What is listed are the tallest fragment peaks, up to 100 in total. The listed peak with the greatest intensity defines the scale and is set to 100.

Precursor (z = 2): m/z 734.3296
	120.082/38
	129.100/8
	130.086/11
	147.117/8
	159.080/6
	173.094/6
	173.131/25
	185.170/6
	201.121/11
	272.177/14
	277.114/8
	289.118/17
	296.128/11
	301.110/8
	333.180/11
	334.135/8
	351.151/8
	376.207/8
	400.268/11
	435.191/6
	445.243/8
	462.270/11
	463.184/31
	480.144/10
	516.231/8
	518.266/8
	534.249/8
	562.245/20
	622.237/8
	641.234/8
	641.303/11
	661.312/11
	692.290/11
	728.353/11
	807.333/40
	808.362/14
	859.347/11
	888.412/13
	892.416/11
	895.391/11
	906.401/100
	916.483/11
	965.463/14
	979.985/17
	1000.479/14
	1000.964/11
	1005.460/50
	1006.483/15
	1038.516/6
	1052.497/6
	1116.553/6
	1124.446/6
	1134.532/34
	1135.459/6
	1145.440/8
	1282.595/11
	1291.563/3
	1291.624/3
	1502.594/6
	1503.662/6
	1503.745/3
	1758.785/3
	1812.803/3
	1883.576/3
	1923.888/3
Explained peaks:
  333.180 y3
  807.333 y7
  906.401 y8
  1005.460 y9
  1134.532 y10
  641.303 y11 2+
  334.135 b3
  463.184 b4
  562.245 b5
  661.312 b6
  1135.459 b10
  129.100 y1-H2O
  130.086 y1-NH3
  888.412 y8-H2O
  534.249 a5
  277.114 internal FE
  120.082 Imm-F
First choice: DAFEVVDEETGEK
How sure: 0.99
Formula: C62H94N14O27
Calculated monoisotopic mass: 1466.6413 Da
Precursor mass error: +2.3 ppm
Matched intensity: 49%
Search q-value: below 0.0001
Neutral mass: 1466.645 Da
Order taken from the database: D1-A2, D7-T10, G11-K13

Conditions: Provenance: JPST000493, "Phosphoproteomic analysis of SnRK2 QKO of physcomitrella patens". Sample details: organism: Physcomitrella patens. Digested with trypsin. Which instrument? TripleTOF 5600.